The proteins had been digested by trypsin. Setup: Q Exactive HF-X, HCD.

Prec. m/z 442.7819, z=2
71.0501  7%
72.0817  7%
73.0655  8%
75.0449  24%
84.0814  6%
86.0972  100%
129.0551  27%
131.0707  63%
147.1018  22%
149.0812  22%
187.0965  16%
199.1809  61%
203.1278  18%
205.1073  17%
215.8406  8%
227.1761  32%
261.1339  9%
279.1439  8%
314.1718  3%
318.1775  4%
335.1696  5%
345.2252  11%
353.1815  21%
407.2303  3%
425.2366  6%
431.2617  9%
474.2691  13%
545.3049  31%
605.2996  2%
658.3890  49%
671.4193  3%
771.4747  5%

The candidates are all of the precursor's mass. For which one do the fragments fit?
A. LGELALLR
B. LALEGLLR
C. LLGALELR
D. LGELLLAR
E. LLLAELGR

Final answer: E, LLLAELGR. Tally of matched b and y ions: 1 for A, 1 for B, 3 for C, 1 for D and 6 for E.

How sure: 0.99
Fragment annotation:
| m/z | ion |
|---|---|
| 86.10 | L/I immonium |
| 199.18 | a2 |
| 227.18 | b2 |
| 314.17 | internal-LAE |
| 345.23 | y3 |
| 474.27 | y4 |
| 545.30 | y5 |
| 658.39 | y6 |
| 771.47 | y7 |